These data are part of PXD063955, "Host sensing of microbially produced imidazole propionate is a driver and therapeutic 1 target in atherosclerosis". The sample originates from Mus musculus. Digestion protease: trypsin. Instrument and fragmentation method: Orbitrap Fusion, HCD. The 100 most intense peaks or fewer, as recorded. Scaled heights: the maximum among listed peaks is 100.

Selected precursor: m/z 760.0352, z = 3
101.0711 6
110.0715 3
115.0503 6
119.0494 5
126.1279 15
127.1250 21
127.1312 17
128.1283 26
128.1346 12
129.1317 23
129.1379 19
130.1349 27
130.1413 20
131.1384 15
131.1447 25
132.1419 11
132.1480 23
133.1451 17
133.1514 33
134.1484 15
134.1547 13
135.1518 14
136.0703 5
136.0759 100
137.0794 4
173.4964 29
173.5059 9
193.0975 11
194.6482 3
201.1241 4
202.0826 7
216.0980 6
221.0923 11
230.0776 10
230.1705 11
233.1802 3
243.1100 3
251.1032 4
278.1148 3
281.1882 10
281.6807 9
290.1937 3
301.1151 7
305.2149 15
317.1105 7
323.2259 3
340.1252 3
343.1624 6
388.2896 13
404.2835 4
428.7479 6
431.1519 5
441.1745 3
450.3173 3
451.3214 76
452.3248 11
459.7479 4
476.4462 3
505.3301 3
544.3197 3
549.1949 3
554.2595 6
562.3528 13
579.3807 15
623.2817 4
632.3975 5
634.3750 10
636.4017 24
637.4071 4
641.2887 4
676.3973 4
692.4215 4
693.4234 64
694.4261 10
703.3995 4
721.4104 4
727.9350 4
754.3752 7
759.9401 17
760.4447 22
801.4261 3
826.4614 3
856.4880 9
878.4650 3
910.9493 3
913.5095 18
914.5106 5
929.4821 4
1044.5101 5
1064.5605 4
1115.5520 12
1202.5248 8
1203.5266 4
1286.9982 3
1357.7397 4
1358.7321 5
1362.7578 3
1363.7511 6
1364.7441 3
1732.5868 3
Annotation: {"101.0711": "immonium Q", "115.0503": "GG internal", "126.1279": "reporter ion", "127.1250": "reporter ion", "127.1312": "reporter ion", "128.1283": "reporter ion", "128.1346": "reporter ion", "129.1317": "reporter ion", "129.1379": "reporter ion", "130.1349": "reporter ion", "130.1413": "reporter ion", "131.1384": "reporter ion", "131.1447": "reporter ion", "132.1419": "reporter ion", "132.1480": "reporter ion", "133.1451": "reporter ion", "133.1514": "reporter ion", "134.1484": "reporter ion", "134.1547": "reporter ion", "135.1518": "reporter ion", "136.0759": "immonium Y", "137.0794": "immonium Y M+1", "193.0975": "YG-CO internal", "201.1241": "SL internal", "202.0826": "NS internal", "221.0923": "YG internal", "230.0776": "ND internal", "243.1100": "GGQ internal", "278.1148": "GYG internal", "281.6807": "y2-NH3++", "290.1937": "y2++", "301.1151": "GGDA internal", "305.2149": "tag ion", "317.1105": "SND internal", "343.1624": "b4+", "428.7479": "y5++", "431.1519": "NSND internal", "451.3214": "y1+", "452.3248": "y1+ M+1", "554.2595": "b7-H2O+", "562.3528": "y2-NH3+", "579.3807": "y2+", "636.4017": "y3+", "637.4071": "y3+ M+1", "641.2887": "b8-H2O+", "676.3973": "y4-NH3+", "693.4234": "y4+", "694.4261": "y4+ M+1", "754.3752": "b9-H2O+", "856.4880": "y5+", "913.5095": "y6+", "914.5106": "y6+ M+1", "1202.5248": "b13+", "1203.5266": "b13+ M+1"}
What it could be:
  IGGDAGTSLNSNDYGYGGQK[TMTpro]	near certain, 99%
Formula: C90[13C]7H149N25[15N]2O36
Calculated monoisotopic mass: 2277.0834 Da
Mass error: +0.2 ppm
Matched intensity: 76%